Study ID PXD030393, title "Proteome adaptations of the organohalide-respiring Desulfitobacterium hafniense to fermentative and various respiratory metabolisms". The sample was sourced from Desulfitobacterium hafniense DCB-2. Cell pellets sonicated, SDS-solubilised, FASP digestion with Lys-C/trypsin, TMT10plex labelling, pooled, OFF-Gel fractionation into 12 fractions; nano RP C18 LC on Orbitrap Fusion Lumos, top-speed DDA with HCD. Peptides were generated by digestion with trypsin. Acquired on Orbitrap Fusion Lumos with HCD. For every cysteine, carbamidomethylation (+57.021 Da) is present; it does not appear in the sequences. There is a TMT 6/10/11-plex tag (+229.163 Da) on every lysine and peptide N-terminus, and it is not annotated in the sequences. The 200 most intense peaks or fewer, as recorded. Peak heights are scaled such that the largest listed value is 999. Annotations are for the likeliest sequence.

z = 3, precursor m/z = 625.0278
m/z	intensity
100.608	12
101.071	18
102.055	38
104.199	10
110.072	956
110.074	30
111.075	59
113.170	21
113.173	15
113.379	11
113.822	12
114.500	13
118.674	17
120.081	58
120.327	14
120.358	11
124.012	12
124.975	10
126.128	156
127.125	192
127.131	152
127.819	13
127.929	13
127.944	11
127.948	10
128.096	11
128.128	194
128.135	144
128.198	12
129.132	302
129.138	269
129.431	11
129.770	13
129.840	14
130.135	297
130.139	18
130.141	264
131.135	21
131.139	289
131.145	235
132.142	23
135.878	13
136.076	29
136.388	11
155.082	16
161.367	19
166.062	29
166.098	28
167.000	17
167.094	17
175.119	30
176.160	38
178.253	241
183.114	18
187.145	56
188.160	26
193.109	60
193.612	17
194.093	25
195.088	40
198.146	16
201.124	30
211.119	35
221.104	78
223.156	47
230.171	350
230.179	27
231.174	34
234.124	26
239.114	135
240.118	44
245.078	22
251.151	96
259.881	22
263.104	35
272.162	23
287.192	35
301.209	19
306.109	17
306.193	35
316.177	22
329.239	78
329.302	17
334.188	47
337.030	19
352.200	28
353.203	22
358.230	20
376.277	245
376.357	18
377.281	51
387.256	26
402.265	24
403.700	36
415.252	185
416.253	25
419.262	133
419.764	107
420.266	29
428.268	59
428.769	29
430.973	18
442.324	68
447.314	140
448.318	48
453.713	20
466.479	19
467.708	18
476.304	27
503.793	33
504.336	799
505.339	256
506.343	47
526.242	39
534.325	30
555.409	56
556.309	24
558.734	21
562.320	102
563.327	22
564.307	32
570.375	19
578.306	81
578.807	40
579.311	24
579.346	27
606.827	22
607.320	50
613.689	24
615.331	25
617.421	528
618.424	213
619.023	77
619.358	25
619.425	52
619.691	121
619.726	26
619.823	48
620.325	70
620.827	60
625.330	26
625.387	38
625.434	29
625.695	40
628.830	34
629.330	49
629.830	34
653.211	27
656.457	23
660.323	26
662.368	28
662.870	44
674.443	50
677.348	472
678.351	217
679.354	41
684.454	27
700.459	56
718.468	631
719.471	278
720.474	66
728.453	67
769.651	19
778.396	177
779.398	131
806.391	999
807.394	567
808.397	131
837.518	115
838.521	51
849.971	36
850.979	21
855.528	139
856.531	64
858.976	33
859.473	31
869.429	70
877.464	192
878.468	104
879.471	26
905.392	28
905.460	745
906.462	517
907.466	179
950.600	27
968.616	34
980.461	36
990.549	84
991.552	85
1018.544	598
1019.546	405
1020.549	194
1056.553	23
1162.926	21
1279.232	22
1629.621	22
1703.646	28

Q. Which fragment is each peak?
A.
101.071 → imm Q
102.055 → imm E
110.072 → imm H
111.075 → imm H M+1
120.081 → imm F
126.128 → reporter
127.125 → reporter
127.131 → reporter
128.128 → reporter
128.135 → reporter
129.132 → reporter
129.138 → reporter
130.135 → reporter
130.139 → reporter
130.141 → reporter
131.135 → reporter
131.139 → reporter
131.145 → reporter
132.142 → reporter M+1
211.119 → HT-28 internal
221.104 → HT-18 internal
223.156 → LH-28 internal
230.171 → whole tag
231.174 → whole tag M+1
239.114 → HT internal
240.118 → HT internal M+1
245.078 → DE internal
251.151 → LH internal
263.104 → FD internal
272.162 → TIG internal
287.192 → b1
334.188 → LHT-18 internal
352.200 → LHT internal
376.277 → y1
377.281 → y1 M+1
387.256 → a2
415.252 → b2
416.253 → b2 M+1
419.262 → y6-18^2+
419.764 → y6-18^2+ M+1
420.266 → y6-18^2+ M+2
428.268 → y6^2+
428.769 → y6^2+ M+1
447.314 → y2
448.318 → y2 M+1
504.336 → y3
505.339 → y3 M+1
506.343 → y3 M+2
534.325 → a3
562.320 → b3
563.327 → b3 M+1
578.306 → b8^2+
578.807 → b8^2+ M+1
579.311 → b8^2+ M+2
617.421 → y4
618.424 → y4 M+1
619.023 → p-18^3+
619.358 → p-18^3+ M+1
619.425 → y4 M+2
619.823 → b9-18^2+
620.325 → b9-18^2+ M+1
620.827 → b9-18^2+ M+2
628.830 → b9^2+
629.330 → b9^2+ M+1
629.830 → b9^2+ M+2
660.323 → b4-17
677.348 → b4
678.351 → b4 M+1
679.354 → b4 M+2
700.459 → y5-18
718.468 → y5
719.471 → y5 M+1
720.474 → y5 M+2
778.396 → a5
779.398 → a5 M+1
806.391 → b5
807.394 → b5 M+1
808.397 → b5 M+2
837.518 → y6-18
838.521 → y6-18 M+1
855.528 → y6
856.531 → y6 M+1
877.464 → a6
878.468 → a6 M+1
879.471 → a6 M+2
905.460 → b6
906.462 → b6 M+1
907.466 → b6 M+2
950.600 → y7-18
968.616 → y7
990.549 → a7
991.552 → a7 M+1
1018.544 → b7
1019.546 → b7 M+1
1020.549 → b7 M+2

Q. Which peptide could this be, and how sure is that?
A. GQFDEVLHTIGAK
ID confidence: 0.99

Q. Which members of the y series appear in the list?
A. y1, y2, y3, y4, y5, y6 and y7.

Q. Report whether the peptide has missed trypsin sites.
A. No, none.

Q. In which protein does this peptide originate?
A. Carbamoyl phosphate synthase large chain (carB, B8FT10), residues 674 to 686.

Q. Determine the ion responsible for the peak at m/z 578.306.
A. The m/z 578.306 peak is b8^2+, meaning the first 8 residues (GQFDEVLH), charge 2+.